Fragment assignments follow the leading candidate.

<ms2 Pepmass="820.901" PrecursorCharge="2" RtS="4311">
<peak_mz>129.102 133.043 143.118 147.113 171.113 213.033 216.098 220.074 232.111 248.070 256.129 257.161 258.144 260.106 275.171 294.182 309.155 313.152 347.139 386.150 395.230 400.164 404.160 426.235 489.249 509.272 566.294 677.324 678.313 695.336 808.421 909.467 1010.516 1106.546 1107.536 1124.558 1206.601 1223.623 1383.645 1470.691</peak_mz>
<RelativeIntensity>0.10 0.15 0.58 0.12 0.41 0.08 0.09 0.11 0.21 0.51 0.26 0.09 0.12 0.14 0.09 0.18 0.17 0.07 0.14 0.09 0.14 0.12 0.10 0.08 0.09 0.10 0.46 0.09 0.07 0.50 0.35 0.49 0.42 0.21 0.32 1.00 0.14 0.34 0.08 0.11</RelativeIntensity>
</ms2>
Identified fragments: 147.113 = y1+, 294.182 = y2+, 395.230 = y3+, 509.272 = y4+, 566.294 = y5+, 695.336 = y6+, 808.421 = y7+, 909.467 = y8+, 1010.516 = y9+, 1124.558 = y10+, 1223.623 = y11+, 1383.645 = y12+, 1470.691 = y13+, 171.113 = b2+, 258.144 = b3+, 129.102 = y1-H2O+, 677.324 = y6-H2O+, 678.313 = y6-NH3+, 1106.546 = y10-H2O+, 1107.536 = y10-NH3+, 1206.601 = y11-NH3+, 400.164 = b4-H2O+, 143.118 = a2+, 216.098 = internal NT, 220.074 = internal SC[Carbamidomethyl]-CO, 232.111 = internal C[Carbamidomethyl]V-CO, 248.070 = internal SC[Carbamidomethyl], 260.106 = internal C[Carbamidomethyl]V, 347.139 = internal SC[Carbamidomethyl]V, 133.043 = immonium C(cam)
Putative IDs:
  GISC[Carbamidomethyl]VNTTIEGNTFK (confident, 99%)
Modifications: carbamidomethylation on C4
Elemental formula: C69H113N19O25S
Source protein: Inorganic pyrophosphatase (GEV33_007880, A0A8J6LBJ7)
Position in protein: 194-208
Protein's organism: Tenebrio molitor

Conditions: The sample under study is from Tenebrio molitor. Conditions of this sample: material: ovary; time: 1 days post-eclosion. Protein digestion was performed with trypsin. Spectra were recorded on Q Exactive HF using HCD fragmentation.